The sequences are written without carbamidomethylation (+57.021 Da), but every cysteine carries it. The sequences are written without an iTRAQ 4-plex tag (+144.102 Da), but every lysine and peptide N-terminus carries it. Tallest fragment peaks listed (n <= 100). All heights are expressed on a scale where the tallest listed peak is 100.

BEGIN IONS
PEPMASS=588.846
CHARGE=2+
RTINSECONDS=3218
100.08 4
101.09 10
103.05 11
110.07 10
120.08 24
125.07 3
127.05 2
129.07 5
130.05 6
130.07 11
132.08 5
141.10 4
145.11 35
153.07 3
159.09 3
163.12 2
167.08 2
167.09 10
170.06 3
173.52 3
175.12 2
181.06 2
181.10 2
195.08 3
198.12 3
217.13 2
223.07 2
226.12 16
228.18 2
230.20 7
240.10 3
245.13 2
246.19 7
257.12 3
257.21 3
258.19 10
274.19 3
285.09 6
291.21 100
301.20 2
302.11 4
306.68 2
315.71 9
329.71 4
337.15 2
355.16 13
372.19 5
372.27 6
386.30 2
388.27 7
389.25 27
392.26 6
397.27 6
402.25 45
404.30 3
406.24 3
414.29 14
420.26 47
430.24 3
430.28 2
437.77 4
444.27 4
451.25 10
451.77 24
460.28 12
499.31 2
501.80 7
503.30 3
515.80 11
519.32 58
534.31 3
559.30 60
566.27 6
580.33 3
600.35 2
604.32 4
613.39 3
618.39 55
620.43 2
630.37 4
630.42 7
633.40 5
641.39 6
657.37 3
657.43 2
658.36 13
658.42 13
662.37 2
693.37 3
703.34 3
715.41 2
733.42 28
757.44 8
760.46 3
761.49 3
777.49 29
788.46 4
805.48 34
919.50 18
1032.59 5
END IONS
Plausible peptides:
1) IWDVVEK, 99%
Molecular formula: C50[13C]6H89N11[15N]2O14; Explained intensity: 50%; Stretches of unproven order: none
Fragment matches: [(291.21, "y1"), (559.30, "b3"), (519.32, "y3"), (618.39, "y4"), (420.26, "y2"), (402.25, "y2-H2O"), (145.11, "intact tag"), (733.42, "y5"), (919.50, "y6"), (658.36, "b4"), (451.25, "y6-H2O²⁺"), (258.19, "b1"), (757.44, "b5"), (230.20, "a1"), (302.11, "WD internal"), (444.27, "b2"), (630.37, "a4"), (159.09, "immonium W"), (274.19, "y1-NH3"), (715.41, "y5-H2O")]

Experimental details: Sample source (organism): Homo sapiens. Experimental condition: material: brain vessel tissue; groups in itraq mix: control and three intracranial aneurysm subgroups (pooled). enzyme=trypsin. Measured on LTQ Orbitrap (HCD).